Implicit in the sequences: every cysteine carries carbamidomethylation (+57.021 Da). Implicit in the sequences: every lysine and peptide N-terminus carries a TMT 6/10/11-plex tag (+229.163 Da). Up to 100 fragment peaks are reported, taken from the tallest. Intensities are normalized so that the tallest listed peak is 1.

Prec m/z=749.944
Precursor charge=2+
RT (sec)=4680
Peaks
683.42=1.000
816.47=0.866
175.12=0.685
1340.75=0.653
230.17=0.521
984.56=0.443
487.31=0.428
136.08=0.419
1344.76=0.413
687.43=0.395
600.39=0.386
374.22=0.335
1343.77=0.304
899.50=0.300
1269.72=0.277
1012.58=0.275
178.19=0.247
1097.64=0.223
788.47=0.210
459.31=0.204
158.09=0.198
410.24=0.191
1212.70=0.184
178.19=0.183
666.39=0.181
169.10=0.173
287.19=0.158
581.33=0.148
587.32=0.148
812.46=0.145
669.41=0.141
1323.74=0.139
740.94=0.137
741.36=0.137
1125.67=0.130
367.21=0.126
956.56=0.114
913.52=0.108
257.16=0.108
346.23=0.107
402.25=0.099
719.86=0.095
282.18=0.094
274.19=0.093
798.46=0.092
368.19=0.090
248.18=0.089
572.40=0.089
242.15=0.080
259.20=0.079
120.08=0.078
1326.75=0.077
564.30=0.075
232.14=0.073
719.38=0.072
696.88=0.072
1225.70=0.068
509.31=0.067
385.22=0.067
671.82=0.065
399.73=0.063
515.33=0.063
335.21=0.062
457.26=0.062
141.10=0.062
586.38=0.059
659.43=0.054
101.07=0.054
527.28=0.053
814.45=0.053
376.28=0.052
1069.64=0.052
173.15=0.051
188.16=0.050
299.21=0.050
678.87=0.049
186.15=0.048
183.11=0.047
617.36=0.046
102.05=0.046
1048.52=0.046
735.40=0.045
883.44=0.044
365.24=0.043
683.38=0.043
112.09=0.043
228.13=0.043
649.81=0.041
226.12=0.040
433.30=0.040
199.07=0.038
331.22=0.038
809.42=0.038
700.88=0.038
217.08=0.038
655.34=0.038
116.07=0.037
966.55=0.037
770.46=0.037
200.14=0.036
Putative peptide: GSLLSEPAIQVR
ID confidence: near certain
PTMs: only the fixed ones | Calculated mass: 1497.8718 Da | Explained intensity: 65% | Cleavages seen: 11 of 11 | Source protein: Kinesin-like protein KIF13B (KIF13B, Q9NQT8)
Fragment annotation: 101.07: immonium Q, 102.05: immonium E, 112.09: immonium R-NH3, 141.10: int PA-CO, 158.09: y1-NH3, 169.10: int PA, 175.12: y1, 199.07: int SE-H2O, 200.14: int QV-CO, 217.08: int SE, 228.13: int QV, 230.17: tag ion, 242.15: int IQ, 257.16: y2-NH3, 259.20: a1, 274.19: y2, 282.18: int PAI, 287.19: b1, 346.23: a2, 374.22: b2, 385.22: y3-NH3, 402.25: y3, 410.24: int PAIQ, 459.31: a3, 487.31: b3, 509.31: int PAIQV, 515.33: y4, 572.40: a4, 600.39: b4, 659.43: a5, 666.39: y6-NH3, 669.41: b5-H2O, 683.42: y6, 687.43: b5, 740.94: precursor-H2O^2+, 788.47: a6, 798.46: b6-H2O, 812.46: y7, 816.47: b6, 899.50: y8, 913.52: b7, 956.56: a8, 966.55: b8-H2O, 984.56: b8, 1012.58: y9, 1069.64: a9, 1097.64: b9, 1125.67: y10, 1212.70: y11, 1225.70: b10

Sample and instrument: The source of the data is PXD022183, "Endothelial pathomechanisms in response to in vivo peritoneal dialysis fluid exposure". This sample is of Homo sapiens origin. Enzyme used for proteolysis: trypsin. Acquisition details: instrument Q Exactive, fragmentation HCD.